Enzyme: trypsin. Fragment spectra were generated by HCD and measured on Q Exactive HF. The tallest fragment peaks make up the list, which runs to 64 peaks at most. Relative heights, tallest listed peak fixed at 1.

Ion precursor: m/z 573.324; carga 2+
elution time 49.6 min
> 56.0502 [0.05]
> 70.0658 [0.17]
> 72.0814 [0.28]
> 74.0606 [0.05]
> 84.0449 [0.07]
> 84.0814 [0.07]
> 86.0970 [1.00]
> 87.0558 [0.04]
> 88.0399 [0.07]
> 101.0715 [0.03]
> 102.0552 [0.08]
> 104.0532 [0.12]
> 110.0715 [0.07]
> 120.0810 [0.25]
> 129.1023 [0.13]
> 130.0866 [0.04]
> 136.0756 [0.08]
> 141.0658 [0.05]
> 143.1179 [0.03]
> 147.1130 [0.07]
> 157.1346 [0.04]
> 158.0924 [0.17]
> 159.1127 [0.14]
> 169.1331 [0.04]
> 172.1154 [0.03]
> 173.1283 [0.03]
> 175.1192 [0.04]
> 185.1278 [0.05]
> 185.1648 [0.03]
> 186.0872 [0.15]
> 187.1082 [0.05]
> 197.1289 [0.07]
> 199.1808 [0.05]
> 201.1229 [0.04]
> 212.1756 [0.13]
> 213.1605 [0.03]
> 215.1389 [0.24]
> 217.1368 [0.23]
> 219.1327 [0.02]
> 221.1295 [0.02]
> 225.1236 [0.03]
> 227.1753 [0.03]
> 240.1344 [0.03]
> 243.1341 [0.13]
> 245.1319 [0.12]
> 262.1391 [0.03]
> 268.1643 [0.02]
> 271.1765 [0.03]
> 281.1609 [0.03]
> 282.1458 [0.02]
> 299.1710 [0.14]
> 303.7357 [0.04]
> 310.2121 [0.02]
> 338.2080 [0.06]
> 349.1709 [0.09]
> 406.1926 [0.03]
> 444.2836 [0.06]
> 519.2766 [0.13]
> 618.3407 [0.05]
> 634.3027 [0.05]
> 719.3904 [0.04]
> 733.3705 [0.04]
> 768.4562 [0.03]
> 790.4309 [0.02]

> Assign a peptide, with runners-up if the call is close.
  ELLATVGLSDK [99%]

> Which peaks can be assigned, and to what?
72.0814,immonium V
74.0606,immonium T
84.0449,immonium E-H2O
84.0814,immonium K-NH3
86.0970,immonium L/I
88.0399,immonium D
102.0552,a1
129.1023,y1-H2O
130.0866,y1-NH3
147.1130,y1
157.1346,LA-CO internal
173.1283,TV-CO internal
185.1278,LA internal
199.1808,LL-CO internal
201.1229,TV internal
215.1389,a2
225.1236,b2-H2O
227.1753,LL internal
243.1341,b2
262.1391,y2
338.2080,b3-H2O
349.1709,y3
519.2766,y5
618.3407,y6
719.3904,y7
790.4309,y8

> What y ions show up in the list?
y1, y2, y3, y5, y6, y7 and y8.

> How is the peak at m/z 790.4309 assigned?
Peak at m/z 790.4309, assigned y8: the last 8 residues (ATVGLSDK), charge 1+.

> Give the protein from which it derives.
ATPase component (GlnQ) (glnQ, A0A3F3HA98), residues 126 to 136.

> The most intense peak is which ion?
You are looking at immonium L/I at m/z 86.0970, which corresponds to the immonium ion of leucine or isoleucine.